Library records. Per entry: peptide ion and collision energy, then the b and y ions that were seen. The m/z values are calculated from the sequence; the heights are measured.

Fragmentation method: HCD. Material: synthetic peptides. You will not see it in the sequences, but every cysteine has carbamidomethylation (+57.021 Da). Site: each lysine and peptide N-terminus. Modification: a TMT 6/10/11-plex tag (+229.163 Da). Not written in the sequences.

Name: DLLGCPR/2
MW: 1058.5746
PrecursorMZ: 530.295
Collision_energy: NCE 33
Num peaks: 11
175.119 22 y1
272.172 30 y2
345.197 86 b1
432.202 6 y3
458.281 46 b2
489.224 32 y4
571.365 52 b3
602.308 33 y5
628.387 56 b4
715.392 98 y6
788.417 100 b5

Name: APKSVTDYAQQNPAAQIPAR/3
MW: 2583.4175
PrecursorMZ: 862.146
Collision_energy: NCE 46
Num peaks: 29
175.119 35 y1
246.156 3 y2
301.207 33 b1
343.209 36 y3
378.263 4 b3(2+)
398.260 1 b2
421.779 9 b4(2+)
456.293 12 y4
471.313 8 b5(2+)
521.837 6 b6(2+)
579.350 100 b7(2+)
584.352 8 y5
655.389 13 y6
660.882 17 b8(2+)
696.400 11 b9(2+)
726.426 9 y7
755.518 4 b3
760.430 5 b10(2+)
823.478 31 y8
842.550 3 b4
937.521 9 y9
941.618 2 b5
1065.580 4 y10
1157.693 6 b7
1193.639 1 y11
1264.676 2 y12
1320.756 1 b8
1391.793 2 b9
1427.739 3 y13

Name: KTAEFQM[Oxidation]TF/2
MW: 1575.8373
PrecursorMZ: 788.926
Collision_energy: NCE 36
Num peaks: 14
166.086 7 y1
267.134 9 y2
414.169 3 y3
444.781 51 b4(2+)
518.316 39 b5(2+)
582.345 100 b6(2+)
587.428 17 b1
655.863 13 b7(2+)
688.476 8 b2
706.386 4 b8(2+)
759.513 10 b3
888.555 41 b4
1035.624 26 b5
1163.682 21 b6

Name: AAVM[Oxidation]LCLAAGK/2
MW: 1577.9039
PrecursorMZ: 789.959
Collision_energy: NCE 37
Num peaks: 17
301.207 60 b1
372.244 100 b2
376.276 34 y1
433.297 63 y2
471.313 74 b3
504.334 49 y3
575.371 43 y4
618.348 16 b4
688.456 25 y5
848.486 27 y6
891.463 6 b6
961.570 17 y7
1004.547 4 b7
1075.584 4 b8
1108.606 2 y8
1146.621 2 b9
1207.674 1 y9